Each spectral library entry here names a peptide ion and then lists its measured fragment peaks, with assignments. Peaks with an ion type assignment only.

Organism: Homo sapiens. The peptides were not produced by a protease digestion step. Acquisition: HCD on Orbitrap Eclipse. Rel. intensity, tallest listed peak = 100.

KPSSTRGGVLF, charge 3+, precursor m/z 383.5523
(120.081, 100) = Imm-F
(166.086, 52) = y1
(209.129, 4) = b2-17
(226.155, 8) = b2
(357.699, 6) = b7^2+
(377.697, 3) = b8-17^2+
(386.210, 10) = b8^2+
(435.745, 14) = b9^2+
(492.287, 3) = y5
(714.390, 28) = b7
(771.410, 3) = b8
(842.484, 14) = a9
(870.479, 9) = b9
Confidence in the match: near certain, 99%